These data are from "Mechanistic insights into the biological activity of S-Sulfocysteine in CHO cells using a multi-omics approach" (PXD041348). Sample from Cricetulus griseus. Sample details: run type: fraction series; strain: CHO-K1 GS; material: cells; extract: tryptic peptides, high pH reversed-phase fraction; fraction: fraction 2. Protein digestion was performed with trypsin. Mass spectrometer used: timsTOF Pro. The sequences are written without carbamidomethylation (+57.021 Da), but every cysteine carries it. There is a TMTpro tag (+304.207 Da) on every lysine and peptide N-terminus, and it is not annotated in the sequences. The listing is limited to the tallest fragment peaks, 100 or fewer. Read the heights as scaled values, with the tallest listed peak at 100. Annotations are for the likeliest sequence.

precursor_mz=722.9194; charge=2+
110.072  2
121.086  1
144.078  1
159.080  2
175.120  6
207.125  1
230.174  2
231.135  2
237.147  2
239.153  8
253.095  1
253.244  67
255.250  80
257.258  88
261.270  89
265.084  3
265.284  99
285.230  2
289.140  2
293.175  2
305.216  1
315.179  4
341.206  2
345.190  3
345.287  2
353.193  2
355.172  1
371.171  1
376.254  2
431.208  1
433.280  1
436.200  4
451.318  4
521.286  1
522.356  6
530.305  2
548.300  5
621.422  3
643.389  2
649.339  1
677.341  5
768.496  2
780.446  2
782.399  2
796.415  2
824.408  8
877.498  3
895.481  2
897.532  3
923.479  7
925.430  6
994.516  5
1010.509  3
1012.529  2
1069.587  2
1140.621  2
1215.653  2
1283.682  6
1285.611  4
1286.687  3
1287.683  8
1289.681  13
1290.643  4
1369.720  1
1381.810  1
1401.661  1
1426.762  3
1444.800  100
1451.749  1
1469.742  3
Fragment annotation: b5 at 824.408; b6 at 923.479; y2 at 522.356; b4 at 677.341; b3 at 548.300; b7 at 994.516; y1 at 451.318; y3 at 621.422; y5 at 897.532; a5 at 796.415; y4 at 768.496; y7 at 1069.587; b1 at 376.254; whole tag at 305.216; b2 at 433.280
Putative peptide: AGDEFVAK (fairly confident)
PTMs: only the fixed ones; Molecular formula: C53[13C]14H107N11[15N]4O19; Precursor error: +1.6 ppm; Cleavages seen: 7 of 7; Observed mass: 1443.824 Da; Residues whose order the peaks leave open: none
Further peaks fit a co-eluting peptide: TDGFGLDTCR, 2+, precursor 723.35. Ions: y1 at 175.120; y3 at 436.200; b2 at 521.286; b5 at 782.399; b6 at 895.481; b7 at 1010.509